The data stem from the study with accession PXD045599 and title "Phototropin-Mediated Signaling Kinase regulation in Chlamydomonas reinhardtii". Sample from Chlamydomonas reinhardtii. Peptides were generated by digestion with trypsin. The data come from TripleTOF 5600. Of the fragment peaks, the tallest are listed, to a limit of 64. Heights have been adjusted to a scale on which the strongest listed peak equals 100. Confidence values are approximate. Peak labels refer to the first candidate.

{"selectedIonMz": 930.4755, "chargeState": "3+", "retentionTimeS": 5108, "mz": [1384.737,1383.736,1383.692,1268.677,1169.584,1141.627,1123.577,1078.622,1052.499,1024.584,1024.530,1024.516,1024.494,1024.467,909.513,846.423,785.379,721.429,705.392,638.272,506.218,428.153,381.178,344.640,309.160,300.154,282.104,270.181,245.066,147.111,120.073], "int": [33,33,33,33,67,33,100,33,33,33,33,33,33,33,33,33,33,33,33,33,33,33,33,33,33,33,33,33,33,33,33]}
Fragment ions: y1 = 147.111, b5 = 506.218, y6 = 705.392, y9 = 1024.494, b11-H2O = 1052.499, y10 = 1123.577, b12 = 1169.584, b13 = 1268.677, b14 = 1383.692
Call: TAFEGGLGHSLVVDPSVVDGFTNETLK [90%]
PTMs: none | Elemental formula: C124H193N31O42 | Calculated monoisotopic mass: 2788.3919 Da | Mass error: +4.6 ppm | Share of listed intensity explained: 35% | Cleavages seen: 8 of 26 | Observed mass: 2788.405 Da